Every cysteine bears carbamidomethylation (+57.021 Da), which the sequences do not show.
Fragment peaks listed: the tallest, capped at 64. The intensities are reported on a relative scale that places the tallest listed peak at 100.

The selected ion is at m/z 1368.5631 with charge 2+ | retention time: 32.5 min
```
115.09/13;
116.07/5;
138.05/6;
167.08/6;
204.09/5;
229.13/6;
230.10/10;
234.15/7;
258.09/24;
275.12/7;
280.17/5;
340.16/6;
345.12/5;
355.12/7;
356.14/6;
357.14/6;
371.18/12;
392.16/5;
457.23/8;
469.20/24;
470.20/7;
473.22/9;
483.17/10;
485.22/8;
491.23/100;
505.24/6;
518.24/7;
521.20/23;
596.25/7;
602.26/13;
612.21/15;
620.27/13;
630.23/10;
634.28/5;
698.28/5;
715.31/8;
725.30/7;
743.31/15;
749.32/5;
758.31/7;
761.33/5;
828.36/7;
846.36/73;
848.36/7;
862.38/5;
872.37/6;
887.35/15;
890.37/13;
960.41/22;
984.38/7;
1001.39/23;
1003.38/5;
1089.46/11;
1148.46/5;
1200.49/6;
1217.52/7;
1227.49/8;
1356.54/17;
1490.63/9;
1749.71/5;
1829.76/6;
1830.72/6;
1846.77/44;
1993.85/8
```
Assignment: EEGGPCLFPGSDSWQENPEEPCSK (prob. 99%)
Formula: C115H166N30O44S2 | Theoretical neutral mass: 2735.1116 Da | Mass error: +0.0 ppm | Intensity explained: 68% | Backbone bonds with an ion: 13 of 23 | Measured neutral mass: 2735.112 Da
Peak identities:
```
115.09/13 unassigned;
116.07/5 unassigned;
138.05/6 unassigned;
167.08/6 unassigned;
204.09/5 unassigned;
229.13/6 unassigned;
230.10/10 internal PC-CO;
234.15/7 y2;
258.09/24 internal PC;
275.12/7 unassigned;
280.17/5 unassigned;
340.16/6 unassigned;
345.12/5 internal PCS;
355.12/7 b4-H2O;
356.14/6 internal PEE;
357.14/6 internal PGSD;
371.18/12 internal PCL;
392.16/5 unassigned;
457.23/8 unassigned;
469.20/24 internal QENP;
470.20/7 unassigned;
473.22/9 y4-H2O;
483.17/10 unassigned;
485.22/8 unassigned;
491.23/100 y4;
505.24/6 unassigned;
518.24/7 internal PCLF;
521.20/23 unassigned;
596.25/7 unassigned;
602.26/13 y5-H2O;
612.21/15 b6-H2O;
620.27/13 y5;
630.23/10 b6;
634.28/5 unassigned;
698.28/5 unassigned;
715.31/8 a7;
725.30/7 b7-H2O;
743.31/15 b7;
749.32/5 y6;
758.31/7 unassigned;
761.33/5 unassigned;
828.36/7 y7-H2O;
846.36/73 y7;
848.36/7 unassigned;
862.38/5 a8;
872.37/6 b8-H2O;
887.35/15 unassigned;
890.37/13 b8;
960.41/22 y8;
984.38/7 unassigned;
1001.39/23 unassigned;
1003.38/5 unassigned;
1089.46/11 y9;
1148.46/5 unassigned;
1200.49/6 y10-NH3;
1217.52/7 y10;
1227.49/8 unassigned;
1356.54/17 unassigned;
1490.63/9 y12;
1749.71/5 y15;
1829.76/6 y16-NH3;
1830.72/6 unassigned;
1846.77/44 y16;
1993.85/8 y17
```

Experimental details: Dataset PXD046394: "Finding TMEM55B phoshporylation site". Species: Homo sapiens. Experimental condition: strain: U2OS; material: cells; genotype: TMEM55B wild type-GFP expression (adenovirus); extract: GFP pull-down, gel band, chymotrypsin digest. Precursors were fragmented using HCD; instrument: Orbitrap Fusion Lumos.